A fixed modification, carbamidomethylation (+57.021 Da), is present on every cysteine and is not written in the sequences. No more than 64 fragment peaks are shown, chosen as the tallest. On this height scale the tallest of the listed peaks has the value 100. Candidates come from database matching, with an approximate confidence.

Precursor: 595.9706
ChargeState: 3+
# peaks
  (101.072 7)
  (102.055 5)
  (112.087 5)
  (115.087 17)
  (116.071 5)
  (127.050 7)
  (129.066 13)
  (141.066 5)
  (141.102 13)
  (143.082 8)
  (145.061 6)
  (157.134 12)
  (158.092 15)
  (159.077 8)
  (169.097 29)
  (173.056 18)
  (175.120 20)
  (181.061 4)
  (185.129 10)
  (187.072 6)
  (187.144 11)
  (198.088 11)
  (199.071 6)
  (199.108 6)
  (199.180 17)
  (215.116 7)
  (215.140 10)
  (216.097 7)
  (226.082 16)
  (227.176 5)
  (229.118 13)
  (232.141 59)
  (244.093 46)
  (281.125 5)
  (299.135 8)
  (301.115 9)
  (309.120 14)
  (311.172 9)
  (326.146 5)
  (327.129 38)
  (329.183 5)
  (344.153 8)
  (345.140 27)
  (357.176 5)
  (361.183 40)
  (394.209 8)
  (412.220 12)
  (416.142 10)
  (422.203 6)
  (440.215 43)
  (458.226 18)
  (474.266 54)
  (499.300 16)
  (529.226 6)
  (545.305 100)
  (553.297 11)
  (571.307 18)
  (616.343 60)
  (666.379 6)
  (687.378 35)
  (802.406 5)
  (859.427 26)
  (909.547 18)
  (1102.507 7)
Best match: ENTIIIDGAGDAAAIEGR - 0.99
Formula: C74H124N22O29 | Error: -0.3 ppm | Bond coverage: 14 of 17 | Organism: Cupriavidus necator | Observed mass: 1784.890 Da
Explained peaks: 101.072 (internal-GA-CO), 102.055 (a1), 112.087 (R-NH3 immonium), 115.087 (internal-AA-CO), 129.066 (internal-GA), 143.082 (internal-AA), 145.061 (internal-DG-CO), 157.134 (internal-AI-CO), 158.092 (y1-NH3), 159.077 (internal-DA-CO), 173.056 (internal-DG), 175.120 (y1), 185.129 (internal-AI), 187.072 (internal-DA), 187.144 (internal-TI-CO), 199.180 (internal-II-CO), 215.116 (y2-NH3), 215.140 (internal-TI), 216.097 (a2), 226.082 (b2-H2O), 227.176 (internal-II), 229.118 (internal-ID), 232.141 (y2), 244.093 (b2), 301.115 (internal-DGAG), 311.172 (internal-NTI-H2O), 327.129 (b3-H2O), 329.183 (internal-NTI), 344.153 (y3-NH3), 345.140 (b3), 357.176 (internal-IDGA), 361.183 (y3), 440.215 (b4-H2O), 458.226 (b4), 474.266 (y4), 545.305 (y5), 553.297 (b5-H2O), 571.307 (b5), 616.343 (y6), 666.379 (b6-H2O), 687.378 (y7), 802.406 (y8), 859.427 (y9), 1102.507 (y12)

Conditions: Organism(s): Cupriavidus necator H16. Protease: trypsin. Spectrometer: Q Exactive HF. Charge deconvolution was applied to those fragments whose charge was readable.